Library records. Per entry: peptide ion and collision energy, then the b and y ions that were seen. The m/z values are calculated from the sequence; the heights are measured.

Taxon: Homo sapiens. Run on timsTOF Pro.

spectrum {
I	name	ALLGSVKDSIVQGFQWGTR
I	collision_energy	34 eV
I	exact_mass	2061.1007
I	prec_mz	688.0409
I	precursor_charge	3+
ProductMz	I (%)	Ion
298.213	90.8	b3
333.188	66.4	y3
442.266	75.6	b5
490.241	71.4	y8 2+
519.267	49.6	y4
541.334	53.8	b6
647.326	100.0	y5
761.394	55.5	y13 2+
784.456	51.3	b8
794.394	47.1	y6
810.928	66.4	y14 2+
851.416	66.4	y7
871.488	21.0	b9
882.955	34.4	y16 2+
939.497	71.4	y17 2+
979.474	84.9	y8
984.572	38.6	b10
1078.543	72.3	y9
1083.641	65.5	b11
1393.686	49.6	y12
}

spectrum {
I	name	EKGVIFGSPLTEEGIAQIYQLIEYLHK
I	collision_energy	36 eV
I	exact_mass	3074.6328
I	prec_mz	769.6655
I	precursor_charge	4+
ProductMz	I (%)	Ion
397.256	45.9	y3
527.319	50.3	b5
560.319	39.6	y4
660.372	100.0	y10 2+
674.387	43.4	b6
724.401	76.1	y11 2+
731.409	36.5	b7
759.919	5.7	y12 2+
802.446	34.0	y6
818.441	32.7	b8
915.493	41.5	b9
915.530	32.7	y7
1024.539	55.3	y17 2+
1028.578	40.9	b10
1319.736	48.4	y10
}

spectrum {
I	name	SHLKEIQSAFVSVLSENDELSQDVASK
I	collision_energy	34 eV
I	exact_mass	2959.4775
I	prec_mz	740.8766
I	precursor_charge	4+
ProductMz	I (%)	Ion
225.098	37.2	b2
234.145	72.9	y2
338.182	45.9	b3
424.230	52.1	y8 2+
497.769	50.0	b9 2+
519.277	72.9	y5
571.304	39.2	b10 2+
620.838	69.6	b11 2+
647.336	64.2	y6
664.354	92.6	b12 2+
708.404	23.0	b6
713.888	75.7	b13 2+
734.368	79.1	y7
767.865	58.1	y14 2+
770.430	100.0	b14 2+
836.462	6.1	b7
847.452	64.8	y8
923.495	19.6	b8
976.495	27.7	y9
1057.524	60.8	b19 2+
1091.521	48.7	y10
1127.048	6.1	y21 2+
1141.600	50.7	b10
1205.564	17.6	y11
1334.607	26.3	y12
}

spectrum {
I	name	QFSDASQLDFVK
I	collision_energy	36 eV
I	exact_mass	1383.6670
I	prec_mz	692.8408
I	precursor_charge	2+
ProductMz	I (%)	Ion
246.181	100.0	y2
276.134	74.1	b2
393.250	75.0	y3
508.277	67.9	y4
549.230	90.2	b5
621.361	83.9	y5
836.451	37.5	y7
907.488	40.2	y8
1022.515	23.2	y9
1109.547	47.3	y10
1256.616	55.4	y11
}

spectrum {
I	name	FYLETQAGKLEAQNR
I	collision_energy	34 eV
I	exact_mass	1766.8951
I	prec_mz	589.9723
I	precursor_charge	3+
ProductMz	I (%)	Ion
311.139	78.0	b2
488.258	73.4	y4
553.266	45.9	b4
617.300	100.0	y5
672.847	79.8	y12 2+
729.389	83.5	y13 2+
730.384	84.4	y6
915.501	71.6	y8
986.538	38.5	y9
1114.596	67.9	y10
1215.644	50.4	y11
}

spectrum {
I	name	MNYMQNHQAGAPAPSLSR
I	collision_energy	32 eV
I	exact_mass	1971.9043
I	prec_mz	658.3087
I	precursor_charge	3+
ProductMz	I (%)	Ion
280.164	100.0	y5 2+
409.154	46.7	b3
462.267	67.3	y4
559.320	57.0	y5
588.240	52.1	b10 2+
596.315	81.2	y12 2+
630.357	26.0	y6
717.366	54.5	y14 2+
727.410	37.0	y7
782.886	59.4	y15 2+
855.468	62.4	y9
864.418	34.5	y16 2+
921.439	31.5	y17 2+
926.505	53.3	y10
1047.413	23.0	b8
1191.623	17.6	y12
}

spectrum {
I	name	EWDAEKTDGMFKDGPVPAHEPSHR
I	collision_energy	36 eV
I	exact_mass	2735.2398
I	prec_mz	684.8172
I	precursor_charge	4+
ProductMz	I (%)	Ion
496.263	87.0	y4
625.305	14.5	y5
649.815	93.5	y12 2+
655.772	6.5	b11 2+
713.863	58.0	y13 2+
762.364	44.9	y6
777.332	53.6	b13 2+
833.401	26.8	y7
930.454	38.4	y8
938.942	100.0	y17 2+
}

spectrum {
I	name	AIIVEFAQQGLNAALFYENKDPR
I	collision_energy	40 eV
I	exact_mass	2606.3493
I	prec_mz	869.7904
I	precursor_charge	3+
ProductMz	I (%)	Ion
272.172	100.0	y2
298.213	27.1	b3
397.281	27.1	b4
515.294	12.5	y4
526.324	15.0	b5
534.759	7.5	y8 2+
629.337	17.7	y5
662.338	35.6	y11 2+
673.392	13.1	b6
719.360	21.5	y12 2+
744.429	27.7	b7
758.379	9.4	y6
775.902	20.0	y13 2+
804.412	26.5	y14 2+
868.442	19.2	y15 2+
872.488	16.5	b8
921.442	16.9	y7
932.471	14.4	y16 2+
967.990	19.2	y17 2+
1000.546	10.2	b9
1041.524	35.6	y18 2+
1068.511	14.0	y8
1106.045	13.5	y19 2+
1155.579	11.2	y20 2+
1168.600	15.8	b21 2+
1181.595	13.7	y9
1212.121	13.5	y21 2+
1252.632	10.4	y10
1323.669	15.0	y11
}

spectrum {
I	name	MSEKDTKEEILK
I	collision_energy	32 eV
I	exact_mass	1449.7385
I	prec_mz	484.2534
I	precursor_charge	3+
ProductMz	I (%)	Ion
260.197	65.5	y2
430.758	100.0	y7 2+
476.217	52.1	b4
488.271	75.6	y8 2+
552.319	69.7	y9 2+
591.244	75.6	b5
631.366	84.0	y5
759.461	42.0	y6
975.536	45.4	y8
1078.472	68.9	b9
}